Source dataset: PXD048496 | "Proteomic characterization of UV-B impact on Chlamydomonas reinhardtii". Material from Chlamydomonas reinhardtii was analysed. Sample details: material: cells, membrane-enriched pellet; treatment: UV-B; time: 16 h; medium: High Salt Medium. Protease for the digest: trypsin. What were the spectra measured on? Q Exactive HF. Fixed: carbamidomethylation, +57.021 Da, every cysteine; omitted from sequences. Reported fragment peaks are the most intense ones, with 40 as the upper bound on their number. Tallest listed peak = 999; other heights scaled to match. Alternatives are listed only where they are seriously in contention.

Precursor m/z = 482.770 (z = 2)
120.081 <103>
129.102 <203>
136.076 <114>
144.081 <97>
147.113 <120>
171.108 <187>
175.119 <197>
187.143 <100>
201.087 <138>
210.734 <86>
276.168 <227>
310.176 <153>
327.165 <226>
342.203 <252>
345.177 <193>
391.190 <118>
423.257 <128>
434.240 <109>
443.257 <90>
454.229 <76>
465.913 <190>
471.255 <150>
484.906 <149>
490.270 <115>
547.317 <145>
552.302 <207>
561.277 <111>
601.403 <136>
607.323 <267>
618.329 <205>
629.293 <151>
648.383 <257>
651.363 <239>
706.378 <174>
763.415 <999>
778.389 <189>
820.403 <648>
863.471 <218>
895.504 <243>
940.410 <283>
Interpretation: AELVELYK (confidence 0.90)
Elemental formula: C45H73N9O14
Bond coverage: 6 of 7
Protein: Uncharacterized protein (CHLRE_12g495750v5, A0A2K3D222)
Protein's organism: Chlamydomonas reinhardtii
Measured neutral mass: 963.525 Da
Assignments:
147.113: y1
310.176: y2
423.257: y3
552.302: y4
651.363: y5
201.087: b2
129.102: y1-H2O
136.076: immonium Y